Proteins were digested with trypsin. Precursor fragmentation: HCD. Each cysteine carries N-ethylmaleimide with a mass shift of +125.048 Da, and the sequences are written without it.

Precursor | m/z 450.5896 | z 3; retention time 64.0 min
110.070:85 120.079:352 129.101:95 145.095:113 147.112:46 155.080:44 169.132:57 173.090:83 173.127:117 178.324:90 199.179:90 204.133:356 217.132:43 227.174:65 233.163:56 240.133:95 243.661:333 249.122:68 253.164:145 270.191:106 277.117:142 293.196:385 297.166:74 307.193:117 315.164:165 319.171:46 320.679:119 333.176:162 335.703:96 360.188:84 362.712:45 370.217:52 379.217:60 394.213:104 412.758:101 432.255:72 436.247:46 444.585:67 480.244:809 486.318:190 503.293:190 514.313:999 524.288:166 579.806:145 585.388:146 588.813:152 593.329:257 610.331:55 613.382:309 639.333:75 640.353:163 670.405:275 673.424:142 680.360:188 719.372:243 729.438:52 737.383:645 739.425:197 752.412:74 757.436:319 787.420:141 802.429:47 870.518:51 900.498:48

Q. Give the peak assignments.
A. y1 (147.112) | y2 (204.133) | y3 (333.176) | y4 (480.244) | y5 (593.329) | y5(2+) (297.166) | y6 (680.360) | y7 (737.383) | b2 (270.191) | b4 (514.313) | b5 (613.382) | b5(2+) (307.193) | b6 (670.405) | b6(2+) (335.703) | b7 (757.436) | b7(2+) (379.217) | b8 (870.518) | y1-H2O (129.101) | y3-H2O (315.164) | y7-H2O (719.372) | y7-H2O(2+) (360.188) | y11-NH3(2+) (610.331) | b2-NH3 (253.164) | b7-H2O (739.425) | b7-H2O(2+) (370.217) | a4 (486.318) | a5 (585.388) | a7 (729.438) | prec-H2O(3+) (444.585) | FE-CO internal (249.122) | FE internal (277.117) | imm(F) (120.079)

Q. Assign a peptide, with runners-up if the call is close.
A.
  LRPFVGSIFEGK	99%
Likely interfering peptide: ATEFLFHAISGR (3+), giving b2 (173.090) | y3 (319.171) | y4 (432.255) | y5 (503.293) | y6 (640.353) | y7 (787.420) | y8 (900.498)